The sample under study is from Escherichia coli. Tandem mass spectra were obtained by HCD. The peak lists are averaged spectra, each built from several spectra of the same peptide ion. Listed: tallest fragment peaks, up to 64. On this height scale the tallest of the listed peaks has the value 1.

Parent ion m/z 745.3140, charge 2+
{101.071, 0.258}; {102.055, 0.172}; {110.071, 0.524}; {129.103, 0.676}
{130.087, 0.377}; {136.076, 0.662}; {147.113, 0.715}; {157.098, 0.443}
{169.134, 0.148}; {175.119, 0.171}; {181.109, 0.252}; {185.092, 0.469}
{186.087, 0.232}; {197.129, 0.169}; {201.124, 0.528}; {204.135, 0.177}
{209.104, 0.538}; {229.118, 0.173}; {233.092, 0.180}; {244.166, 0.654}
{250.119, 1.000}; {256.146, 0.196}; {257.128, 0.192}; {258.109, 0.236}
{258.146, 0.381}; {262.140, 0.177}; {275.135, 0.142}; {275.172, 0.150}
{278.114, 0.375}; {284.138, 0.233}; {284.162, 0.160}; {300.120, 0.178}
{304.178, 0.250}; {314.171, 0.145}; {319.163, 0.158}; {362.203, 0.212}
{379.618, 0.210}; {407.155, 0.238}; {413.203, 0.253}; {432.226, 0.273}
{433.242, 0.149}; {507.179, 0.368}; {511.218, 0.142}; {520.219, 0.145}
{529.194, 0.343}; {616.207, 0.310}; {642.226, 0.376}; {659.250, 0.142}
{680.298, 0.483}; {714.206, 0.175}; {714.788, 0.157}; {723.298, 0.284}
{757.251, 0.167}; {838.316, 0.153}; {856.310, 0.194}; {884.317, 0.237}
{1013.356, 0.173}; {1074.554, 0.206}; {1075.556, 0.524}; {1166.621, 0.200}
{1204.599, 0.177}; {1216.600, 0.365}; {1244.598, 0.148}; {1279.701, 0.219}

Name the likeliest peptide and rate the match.
NYETPDAVEASQK, carrying a potassium ion in place of a proton (+37.956 Da) at an undetermined site
Probability correct: 99%
Other candidates: nothing close

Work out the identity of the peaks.
immonium Q 101.071
immonium E 102.055
y1-H2O+ 129.103
y1-NH3+ 130.087
immonium Y 136.076
y1+ 147.113
a2+ 250.119
y2-NH3+ 258.146
y2+ 275.172
b2+ 278.114
y3+ 362.203
b3+ 407.155
y4+ 433.242

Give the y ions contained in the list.
y1, y2, y3 and y4.

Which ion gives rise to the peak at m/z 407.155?
m/z 407.155 = b3+; the first 3 residues (NYE), charge 1+.